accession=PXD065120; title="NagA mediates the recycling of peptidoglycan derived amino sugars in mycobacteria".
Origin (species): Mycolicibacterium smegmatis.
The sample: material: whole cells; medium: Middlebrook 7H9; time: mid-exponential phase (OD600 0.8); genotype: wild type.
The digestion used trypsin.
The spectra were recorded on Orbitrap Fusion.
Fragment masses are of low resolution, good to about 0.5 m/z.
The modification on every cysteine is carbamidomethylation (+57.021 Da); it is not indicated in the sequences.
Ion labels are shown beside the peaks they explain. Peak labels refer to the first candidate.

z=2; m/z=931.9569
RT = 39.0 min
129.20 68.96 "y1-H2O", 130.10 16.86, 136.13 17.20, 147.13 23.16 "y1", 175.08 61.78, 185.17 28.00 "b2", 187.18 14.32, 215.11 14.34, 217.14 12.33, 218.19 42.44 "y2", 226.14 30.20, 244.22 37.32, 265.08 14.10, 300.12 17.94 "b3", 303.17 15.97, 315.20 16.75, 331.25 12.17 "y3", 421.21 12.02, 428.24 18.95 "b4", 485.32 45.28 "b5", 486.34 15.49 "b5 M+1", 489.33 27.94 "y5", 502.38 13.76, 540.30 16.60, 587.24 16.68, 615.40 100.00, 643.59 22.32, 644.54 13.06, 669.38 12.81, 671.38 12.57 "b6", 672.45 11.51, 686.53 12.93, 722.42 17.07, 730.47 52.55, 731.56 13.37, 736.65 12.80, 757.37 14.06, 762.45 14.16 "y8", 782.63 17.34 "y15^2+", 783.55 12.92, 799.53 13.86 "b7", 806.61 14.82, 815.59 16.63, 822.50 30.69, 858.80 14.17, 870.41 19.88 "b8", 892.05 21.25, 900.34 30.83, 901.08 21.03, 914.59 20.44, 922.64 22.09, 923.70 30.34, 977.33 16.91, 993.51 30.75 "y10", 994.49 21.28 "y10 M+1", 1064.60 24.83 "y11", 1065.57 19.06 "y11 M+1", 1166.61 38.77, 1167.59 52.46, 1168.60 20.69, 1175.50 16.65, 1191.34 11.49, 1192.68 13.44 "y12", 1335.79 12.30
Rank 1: LADKGWQAACASDSALAK
Match confidence: confident, 99%
Modified residues: only the fixed ones | Theoretical neutral mass: 1861.8992 Da | Mass error: -0.0 ppm | Bonds covered: 12 of 17 | Protein: Alanine dehydrogenase (ald, A0QVQ8) | Residues whose order the peaks leave open: L1-A2, A9-C10, A11-D13, S14-A15